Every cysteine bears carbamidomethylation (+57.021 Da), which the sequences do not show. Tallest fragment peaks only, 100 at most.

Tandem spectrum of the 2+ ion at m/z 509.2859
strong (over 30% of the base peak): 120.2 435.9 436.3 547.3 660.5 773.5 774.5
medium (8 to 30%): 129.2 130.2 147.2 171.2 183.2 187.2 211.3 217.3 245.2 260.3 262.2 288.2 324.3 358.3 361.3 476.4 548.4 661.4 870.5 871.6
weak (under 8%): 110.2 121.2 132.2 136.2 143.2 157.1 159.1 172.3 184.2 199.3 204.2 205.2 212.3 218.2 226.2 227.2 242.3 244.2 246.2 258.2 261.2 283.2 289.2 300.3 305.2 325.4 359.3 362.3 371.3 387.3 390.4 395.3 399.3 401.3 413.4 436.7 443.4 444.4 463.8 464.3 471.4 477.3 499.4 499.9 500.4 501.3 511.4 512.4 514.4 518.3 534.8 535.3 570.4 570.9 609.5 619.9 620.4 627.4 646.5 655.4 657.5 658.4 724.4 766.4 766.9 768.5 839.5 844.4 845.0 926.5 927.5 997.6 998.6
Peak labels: 147.2 -> y1+ +K, 262.2 -> y2+ +D, 361.3 -> y3+ +V, 476.4 -> y4+ +D, 547.3 -> y5+ +A, 660.5 -> y6+ +L, 773.5 -> y7+ +L, 870.5 -> y8+ +P, 435.9 -> y8++, 245.2 -> b2+ +FP, 358.3 -> b3+ +L, 471.4 -> b4+ +L, 657.5 -> b6+ +AD, 871.6 -> b8+ +VD, 129.2 -> y1-H2O+, 244.2 -> y2-H2O+, 227.2 -> b2-H2O+, 217.3 -> a2+, 359.3 -> b3+ isotope, 362.3 -> y3+ isotope, 477.3 -> y4+ isotope, 548.4 -> y5+ isotope, 658.4 -> b6+ isotope, 661.4 -> y6+ isotope, 774.5 -> y7+ isotope
Ranked matches:
  FPLLADVDK, probability 0.99
Monoisotopic mass: 1016.5542 Da; Precursor error: +2.9 ppm; Matched intensity: 55%; Backbone bonds with an ion: 8 of 8; Observed mass: 1016.557 Da; Residues the ladder does not order: none

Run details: The sample comes from Nitrosopumilus maritimus SCM1. The sample was digested using trypsin. Instrument of acquisition: Orbitrap Fusion. Fragment m/z values are accurate only to about 0.5.